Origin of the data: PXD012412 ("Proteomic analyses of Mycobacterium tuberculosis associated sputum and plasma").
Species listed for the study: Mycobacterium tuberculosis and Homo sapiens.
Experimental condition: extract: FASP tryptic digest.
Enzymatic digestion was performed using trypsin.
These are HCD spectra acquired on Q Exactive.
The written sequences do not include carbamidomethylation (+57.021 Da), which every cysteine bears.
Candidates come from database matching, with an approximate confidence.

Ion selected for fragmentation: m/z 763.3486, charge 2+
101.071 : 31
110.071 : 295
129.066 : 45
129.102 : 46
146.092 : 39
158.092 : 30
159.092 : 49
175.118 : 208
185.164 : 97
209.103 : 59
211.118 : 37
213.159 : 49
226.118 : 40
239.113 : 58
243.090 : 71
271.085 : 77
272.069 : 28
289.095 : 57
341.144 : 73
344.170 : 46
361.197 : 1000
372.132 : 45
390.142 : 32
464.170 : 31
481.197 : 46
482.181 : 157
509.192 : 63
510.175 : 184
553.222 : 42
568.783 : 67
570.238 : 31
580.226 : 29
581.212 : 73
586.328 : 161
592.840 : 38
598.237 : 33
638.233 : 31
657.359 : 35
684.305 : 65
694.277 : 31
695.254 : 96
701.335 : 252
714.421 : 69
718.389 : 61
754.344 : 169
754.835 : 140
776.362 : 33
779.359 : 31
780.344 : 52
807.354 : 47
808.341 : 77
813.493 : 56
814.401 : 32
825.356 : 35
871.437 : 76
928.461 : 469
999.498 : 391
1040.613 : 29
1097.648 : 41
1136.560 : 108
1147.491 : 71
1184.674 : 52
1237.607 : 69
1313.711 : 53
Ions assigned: 175.118 -> y1 +R | 361.197 -> y2 +W | 701.335 -> y5 +PQD | 871.437 -> y7 +GL | 928.461 -> y8 +G | 999.498 -> y9 +A | 1136.560 -> y10 +H | 568.783 -> y10²⁺ | 1237.607 -> y11 +T | 289.095 -> b2 +QC | 390.142 -> b3 +T | 598.237 -> b5 +HA | 825.356 -> b8 +GGL | 158.092 -> y1-NH3 | 344.170 -> y2-NH3 | 684.305 -> y5-NH3 | 271.085 -> b2-H2O | 272.069 -> b2-NH3 | 372.132 -> b3-H2O | 509.192 -> b4-H2O | 510.175 -> b4-NH3 | 580.226 -> b5-H2O | 581.212 -> b5-NH3 | 638.233 -> b6-NH3 | 694.277 -> b7-H2O | 695.254 -> b7-NH3 | 807.354 -> b8-H2O | 808.341 -> b8-NH3 | 1147.491 -> b11-H2O | 101.071 -> a1 | 754.344 -> p-H2O²⁺ | 754.835 -> p-NH3²⁺ | 129.066 -> internal-AG | 209.103 -> internal-HA | 211.118 -> internal-TH-CO | 226.118 -> internal-PQ | 239.113 -> internal-TH | 341.144 -> internal-PQD | 110.071 -> imm H | 159.092 -> imm W
Plausible peptides:
1) QCTHAGGLPQDWR (0.99)
Modified residues: only the fixed ones; Molecular formula: C64H96N22O20S; Monoisotopic mass: 1524.6892 Da; Precursor error: -4.3 ppm; Explained intensity: 78%; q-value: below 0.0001; Precursor neutral mass: 1524.683 Da; Order not shown by the fragments: Q1-C2, G7-L8, P9-D11